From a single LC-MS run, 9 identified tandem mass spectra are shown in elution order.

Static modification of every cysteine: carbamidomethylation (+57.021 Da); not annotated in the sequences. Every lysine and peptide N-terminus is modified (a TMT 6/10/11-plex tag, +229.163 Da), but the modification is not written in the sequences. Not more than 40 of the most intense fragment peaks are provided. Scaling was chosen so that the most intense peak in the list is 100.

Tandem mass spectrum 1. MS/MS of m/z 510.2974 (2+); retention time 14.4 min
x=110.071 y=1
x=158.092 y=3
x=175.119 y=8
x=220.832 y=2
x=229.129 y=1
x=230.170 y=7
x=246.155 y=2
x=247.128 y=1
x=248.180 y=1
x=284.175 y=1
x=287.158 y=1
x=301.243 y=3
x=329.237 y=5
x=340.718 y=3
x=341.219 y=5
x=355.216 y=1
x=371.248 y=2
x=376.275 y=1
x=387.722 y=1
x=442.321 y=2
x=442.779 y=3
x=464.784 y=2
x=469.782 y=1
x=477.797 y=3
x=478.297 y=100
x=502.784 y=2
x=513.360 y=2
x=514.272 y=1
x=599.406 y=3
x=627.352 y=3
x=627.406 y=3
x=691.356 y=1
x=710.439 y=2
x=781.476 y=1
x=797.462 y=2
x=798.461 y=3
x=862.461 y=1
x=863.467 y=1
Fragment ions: 478.297 (p-CH4SO^2+), 175.119 (y1), 230.170 (intact tag), 329.237 (b1), 158.092 (y1-NH3), 599.406 (a4), 301.243 (a1), 627.352 (y6-CH4SO), 627.406 (b4), 710.439 (b5-CH4SO), 442.321 (b2), 513.360 (b3), 246.155 (y2), 514.272 (y5-CH4SO), 781.476 (b6-CH4SO), 691.356 (y6), 229.129 (y2-NH3)
Best candidate: VIANM[+15.9949]AR (99%)

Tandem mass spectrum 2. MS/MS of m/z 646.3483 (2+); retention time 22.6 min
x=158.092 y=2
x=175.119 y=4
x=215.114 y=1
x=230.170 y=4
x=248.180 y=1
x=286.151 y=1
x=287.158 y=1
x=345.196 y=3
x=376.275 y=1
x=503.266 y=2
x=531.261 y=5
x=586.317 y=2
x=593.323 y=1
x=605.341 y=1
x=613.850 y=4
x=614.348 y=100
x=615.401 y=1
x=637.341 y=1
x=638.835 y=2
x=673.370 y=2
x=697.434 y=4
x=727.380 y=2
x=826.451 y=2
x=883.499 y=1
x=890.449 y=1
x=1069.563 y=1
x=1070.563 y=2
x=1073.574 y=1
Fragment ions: 614.348 (p-CH4SO^2+), 531.261 (b3), 230.170 (intact tag), 175.119 (y1), 697.434 (y7-CH4SO), 345.196 (b1), 826.451 (b6-CH4SO), 727.380 (b5-CH4SO), 503.266 (a3), 158.092 (y1-NH3), 286.151 (y3-NH3), 883.499 (y9-CH4SO), 215.114 (y2-NH3), 637.341 (p-H2O^2+), 890.449 (b6)
Best candidate: DADM[+15.9949]IVVAGR (90%)

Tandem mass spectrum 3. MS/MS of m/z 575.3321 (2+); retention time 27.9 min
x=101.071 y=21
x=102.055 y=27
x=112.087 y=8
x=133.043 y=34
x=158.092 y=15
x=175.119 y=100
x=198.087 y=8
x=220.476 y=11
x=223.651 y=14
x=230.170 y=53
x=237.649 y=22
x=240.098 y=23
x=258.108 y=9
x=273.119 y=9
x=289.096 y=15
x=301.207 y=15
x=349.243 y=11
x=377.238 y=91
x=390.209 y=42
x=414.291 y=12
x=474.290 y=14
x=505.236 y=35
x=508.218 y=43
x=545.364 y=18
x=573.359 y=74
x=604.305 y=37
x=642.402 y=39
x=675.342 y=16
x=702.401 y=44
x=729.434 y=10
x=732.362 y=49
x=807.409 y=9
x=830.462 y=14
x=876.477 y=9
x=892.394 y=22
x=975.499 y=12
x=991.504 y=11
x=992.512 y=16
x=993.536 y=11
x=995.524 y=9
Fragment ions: 175.119 (y1), 230.170 (intact tag), 101.071 (immonium Q), 158.092 (y1-NH3), 807.409 (y7), 876.477 (b6), 112.087 (immonium R-NH3)
Best candidate: LNFQGSVR (90%)
Likely interfering peptide: FPVEQCGAVDNTR (3+, m/z 574.62): 390.209 (y3), 474.290 (b2), 505.236 (y4), 573.359 (b3), 604.305 (y5), 675.342 (y6), 702.401 (b4), 732.362 (y7), 830.462 (b5), 892.394 (y8)

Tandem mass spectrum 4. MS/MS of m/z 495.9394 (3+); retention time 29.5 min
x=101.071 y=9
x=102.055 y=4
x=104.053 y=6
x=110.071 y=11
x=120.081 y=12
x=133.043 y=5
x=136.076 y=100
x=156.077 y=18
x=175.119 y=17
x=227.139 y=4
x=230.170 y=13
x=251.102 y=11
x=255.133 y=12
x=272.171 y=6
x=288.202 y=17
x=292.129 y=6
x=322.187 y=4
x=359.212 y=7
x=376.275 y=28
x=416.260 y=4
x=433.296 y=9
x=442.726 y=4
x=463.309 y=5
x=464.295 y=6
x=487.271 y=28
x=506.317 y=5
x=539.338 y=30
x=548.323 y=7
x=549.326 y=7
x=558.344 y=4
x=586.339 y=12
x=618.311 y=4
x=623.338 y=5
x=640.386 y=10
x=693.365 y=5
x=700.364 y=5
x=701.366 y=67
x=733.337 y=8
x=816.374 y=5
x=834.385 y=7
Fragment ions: 136.076 (immonium Y), 539.338 (y2), 376.275 (y1), 487.271 (b2), 230.170 (intact tag), 101.071 (immonium Q), 733.337 (b4), 834.385 (b5), 359.212 (b1), 104.053 (immonium M), 816.374 (b5-H2O), 618.311 (b3), 102.055 (immonium E)
Best candidate: EQMDTLYK (99%)

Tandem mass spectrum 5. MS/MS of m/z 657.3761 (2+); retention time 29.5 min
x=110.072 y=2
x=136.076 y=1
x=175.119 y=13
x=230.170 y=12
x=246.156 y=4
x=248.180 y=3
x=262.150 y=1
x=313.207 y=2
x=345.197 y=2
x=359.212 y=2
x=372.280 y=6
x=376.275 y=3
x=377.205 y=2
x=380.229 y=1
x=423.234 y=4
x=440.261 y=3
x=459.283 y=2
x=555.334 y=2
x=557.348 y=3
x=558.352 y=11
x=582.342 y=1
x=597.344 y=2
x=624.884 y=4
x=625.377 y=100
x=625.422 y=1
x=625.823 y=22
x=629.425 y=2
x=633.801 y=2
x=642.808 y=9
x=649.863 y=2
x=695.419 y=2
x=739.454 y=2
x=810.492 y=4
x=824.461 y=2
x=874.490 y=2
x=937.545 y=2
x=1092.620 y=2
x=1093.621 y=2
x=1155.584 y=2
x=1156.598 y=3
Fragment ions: 625.377 (p-CH4SO^2+), 175.119 (y1), 230.170 (intact tag), 423.234 (y4-NH3), 810.492 (b6-CH4SO), 246.156 (y2), 440.261 (y4), 695.419 (y7), 874.490 (b6), 555.334 (b3-CH4SO), 937.545 (y9), 377.205 (b1), 739.454 (b5-CH4SO), 824.461 (y8)
Best candidate: M[+15.9949]IEIAAPPAR (90%)

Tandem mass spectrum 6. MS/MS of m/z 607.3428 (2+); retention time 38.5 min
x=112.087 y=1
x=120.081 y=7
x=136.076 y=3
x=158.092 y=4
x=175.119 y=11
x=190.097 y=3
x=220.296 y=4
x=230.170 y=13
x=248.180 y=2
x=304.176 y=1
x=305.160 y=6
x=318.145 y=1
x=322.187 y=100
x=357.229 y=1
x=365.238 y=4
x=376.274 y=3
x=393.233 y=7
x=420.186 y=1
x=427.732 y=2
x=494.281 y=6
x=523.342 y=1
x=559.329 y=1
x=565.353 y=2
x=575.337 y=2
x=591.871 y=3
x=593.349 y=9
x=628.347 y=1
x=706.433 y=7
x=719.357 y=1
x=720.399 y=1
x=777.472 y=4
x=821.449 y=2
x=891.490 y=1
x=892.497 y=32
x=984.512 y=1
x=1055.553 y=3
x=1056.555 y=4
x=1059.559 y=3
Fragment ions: 322.187 (y2), 892.497 (b6), 230.170 (intact tag), 175.119 (y1), 593.349 (b3), 120.081 (immonium F), 393.233 (b1), 706.433 (b4), 494.281 (b2), 305.160 (y2-NH3), 777.472 (b5), 365.238 (a1), 158.092 (y1-NH3), 136.076 (immonium Y), 821.449 (y7), 565.353 (a3), 575.337 (b3-H2O), 720.399 (y6), 420.186 (y3-NH3), 112.087 (immonium R-NH3), 304.176 (y2-H2O)
Best candidate: YTVIADFR (99%)

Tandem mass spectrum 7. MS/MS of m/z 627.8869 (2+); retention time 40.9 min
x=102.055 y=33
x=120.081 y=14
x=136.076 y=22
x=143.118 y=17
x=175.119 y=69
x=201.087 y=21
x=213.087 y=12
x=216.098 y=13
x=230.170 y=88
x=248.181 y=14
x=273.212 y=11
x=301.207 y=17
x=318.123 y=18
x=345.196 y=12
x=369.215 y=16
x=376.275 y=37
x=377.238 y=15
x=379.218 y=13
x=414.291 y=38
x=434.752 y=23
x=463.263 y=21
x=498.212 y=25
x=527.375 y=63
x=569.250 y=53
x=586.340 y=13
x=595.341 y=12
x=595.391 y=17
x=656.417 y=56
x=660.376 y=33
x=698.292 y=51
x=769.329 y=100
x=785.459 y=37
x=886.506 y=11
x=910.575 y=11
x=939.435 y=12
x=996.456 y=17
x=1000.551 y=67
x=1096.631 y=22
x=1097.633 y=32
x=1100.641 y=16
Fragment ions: 230.170 (intact tag), 175.119 (y1), 660.376 (b4), 595.391 (y5), 345.196 (b1), 910.575 (y8)
Best candidate: DTTLPPILR (90%)
Likely interfering peptide: ALLEETGGIAEAYCR (3+, m/z 627.99): 414.291 (b2), 498.212 (y3), 527.375 (b3), 569.250 (y4), 656.417 (b4), 698.292 (y5), 769.329 (y6), 785.459 (b5), 886.506 (b6), 939.435 (y8), 996.456 (y9), 1000.551 (b8)

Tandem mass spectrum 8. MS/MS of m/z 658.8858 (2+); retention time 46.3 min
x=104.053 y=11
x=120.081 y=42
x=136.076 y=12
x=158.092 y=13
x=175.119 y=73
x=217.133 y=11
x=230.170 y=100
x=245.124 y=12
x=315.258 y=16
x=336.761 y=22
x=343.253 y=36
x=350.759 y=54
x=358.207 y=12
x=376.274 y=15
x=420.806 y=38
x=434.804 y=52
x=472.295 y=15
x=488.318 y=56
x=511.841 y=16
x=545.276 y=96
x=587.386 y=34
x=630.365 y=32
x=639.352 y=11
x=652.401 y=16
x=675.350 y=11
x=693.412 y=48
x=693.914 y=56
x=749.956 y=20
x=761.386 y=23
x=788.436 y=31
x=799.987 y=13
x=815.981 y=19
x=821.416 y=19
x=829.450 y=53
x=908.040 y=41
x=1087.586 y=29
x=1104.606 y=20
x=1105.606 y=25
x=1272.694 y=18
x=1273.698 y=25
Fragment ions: 230.170 (intact tag), 175.119 (y1), 488.318 (y4), 829.450 (b5), 343.253 (b1), 315.258 (a1), 472.295 (b2), 158.092 (y1-NH3), 358.207 (y3-NH3)
Best candidate: LELEDLSLR (99%)

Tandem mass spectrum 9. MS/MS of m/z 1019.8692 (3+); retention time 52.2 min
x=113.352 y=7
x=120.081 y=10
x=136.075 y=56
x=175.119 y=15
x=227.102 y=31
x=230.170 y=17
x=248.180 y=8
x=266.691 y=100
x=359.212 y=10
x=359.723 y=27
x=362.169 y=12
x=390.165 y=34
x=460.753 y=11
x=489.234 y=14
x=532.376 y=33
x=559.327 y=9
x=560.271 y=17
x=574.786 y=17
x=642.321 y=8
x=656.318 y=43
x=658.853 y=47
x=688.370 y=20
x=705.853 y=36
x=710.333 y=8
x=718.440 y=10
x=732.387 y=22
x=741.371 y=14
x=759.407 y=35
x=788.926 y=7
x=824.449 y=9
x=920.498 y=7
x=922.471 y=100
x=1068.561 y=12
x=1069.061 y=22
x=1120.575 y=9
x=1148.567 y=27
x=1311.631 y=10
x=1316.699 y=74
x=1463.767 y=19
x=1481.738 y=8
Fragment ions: 922.471 (b6), 266.691 (y2^2+), 1316.699 (y10), 136.075 (immonium Y), 658.853 (y10^2+), 759.407 (b5), 390.165 (int. YPE), 532.376 (y2), 227.102 (int. PE), 1148.567 (b8), 359.723 (y4^2+), 732.387 (y11^2+), 1069.061 (y17^2+ 13C), 688.370 (b4), 1463.767 (y11), 560.271 (int. PEYVA), 230.170 (intact tag), 175.119 (y1), 489.234 (int. PEYV), 1068.561 (y17^2+), 460.753 (y6^2+), 120.081 (immonium F), 1311.631 (b9), 359.212 (b1), 718.440 (y4), 824.449 (y13^2+), 559.327 (b3), 1120.575 (y8), 1481.738 (b11), 788.926 (y12^2+), 920.498 (y6)
Best candidate: ESLEAYPEYVALFPVAESDADKR (99%)

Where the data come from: Biological source: Oceanidesulfovibrio marinus. Enzyme used for proteolysis: trypsin. The peptide ions were fragmented by HCD; the mass spectrometer was Q Exactive Plus.